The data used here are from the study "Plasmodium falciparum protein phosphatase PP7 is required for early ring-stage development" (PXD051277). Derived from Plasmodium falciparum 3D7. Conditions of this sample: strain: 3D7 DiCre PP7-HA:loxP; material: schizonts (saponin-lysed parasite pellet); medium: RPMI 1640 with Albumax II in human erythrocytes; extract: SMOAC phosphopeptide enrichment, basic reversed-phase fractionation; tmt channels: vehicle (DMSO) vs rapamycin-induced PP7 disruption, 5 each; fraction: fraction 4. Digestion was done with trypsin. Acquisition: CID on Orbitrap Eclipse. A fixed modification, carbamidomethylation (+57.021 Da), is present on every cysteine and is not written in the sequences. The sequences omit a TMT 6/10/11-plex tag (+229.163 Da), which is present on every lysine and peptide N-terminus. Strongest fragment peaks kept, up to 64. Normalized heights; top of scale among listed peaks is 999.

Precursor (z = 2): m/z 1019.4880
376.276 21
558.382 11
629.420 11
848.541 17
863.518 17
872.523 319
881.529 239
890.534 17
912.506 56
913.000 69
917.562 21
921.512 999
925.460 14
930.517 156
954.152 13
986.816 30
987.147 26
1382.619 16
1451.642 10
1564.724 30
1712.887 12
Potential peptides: {"NKFS[+79.9663]S[+79.9663]EAS[+79.9663]IK": 0.90}
Monoisotopic mass: 2036.9595 Da; Source protein: Guanylate cyclase alpha (GCalpha, Q8IHY1); Position in protein: 810-819; Neutral mass: 2036.961 Da; Order taken from the database: N1-F3, S4-A7, S8-I9
Peaks accounted for: y1 (376.276); b3 (848.541); b7 (1382.619); y3-98 (558.382); y4-98 (629.420); y6-98 (925.460); b4-98 (917.562); b8-98 (1451.642); b9-98 (1564.724)